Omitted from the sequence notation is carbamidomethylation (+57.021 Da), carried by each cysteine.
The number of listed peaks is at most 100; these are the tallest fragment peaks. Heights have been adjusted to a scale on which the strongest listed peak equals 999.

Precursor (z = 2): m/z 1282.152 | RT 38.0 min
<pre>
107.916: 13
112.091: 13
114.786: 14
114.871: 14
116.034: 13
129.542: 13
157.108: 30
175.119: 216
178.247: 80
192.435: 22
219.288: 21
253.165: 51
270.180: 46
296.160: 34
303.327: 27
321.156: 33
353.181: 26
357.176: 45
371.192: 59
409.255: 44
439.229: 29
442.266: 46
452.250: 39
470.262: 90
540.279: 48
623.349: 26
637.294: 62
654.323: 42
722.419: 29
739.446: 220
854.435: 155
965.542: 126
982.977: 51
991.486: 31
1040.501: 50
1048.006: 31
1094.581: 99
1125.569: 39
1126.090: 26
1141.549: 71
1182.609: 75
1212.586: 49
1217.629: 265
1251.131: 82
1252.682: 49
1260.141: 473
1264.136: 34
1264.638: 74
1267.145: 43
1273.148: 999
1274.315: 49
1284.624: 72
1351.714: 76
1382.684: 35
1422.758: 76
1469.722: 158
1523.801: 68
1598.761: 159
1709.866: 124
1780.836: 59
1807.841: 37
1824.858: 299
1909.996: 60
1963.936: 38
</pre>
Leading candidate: EAIGVIRPEESVAATGETVNTTYR, almost certain, 99%
Mods: none
Elemental formula: C109H179N31O40
Share of listed intensity explained: 72%
Bonds covered: 16 of 23
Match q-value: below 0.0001
Fragment assignments: 157.108 y1-18, 175.119 y1, 270.180 int(IGV), 296.160 b3-18, 321.156 y2-17, 353.181 b4-18, 371.192 b4, 439.229 y3, 442.266 a5, 452.250 b5-18, 470.262 b5, 540.279 y4, 637.294 y5-17, 654.323 y5, 722.419 b7-17, 739.446 b7, 854.435 y7, 965.542 b9, 1040.501 y9, 1094.581 b10, 1125.569 y21^2, 1141.549 y10, 1212.586 y11, 1217.629 y23^2, 1273.148 parent-18^2, 1351.714 b13, 1382.684 y13, 1422.758 b14, 1469.722 y14, 1523.801 b15, 1598.761 y15, 1709.866 b17, 1807.841 y17-17, 1824.858 y17, 1909.996 b19, 1963.936 y18-17

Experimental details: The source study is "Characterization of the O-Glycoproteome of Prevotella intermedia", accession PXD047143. The biological source of the sample is Prevotella intermedia ATCC 25611 = DSM 20706. The sample: strain: ATCC 25611. The digesting enzyme was trypsin. For these measurements the instrument was Orbitrap Fusion Lumos.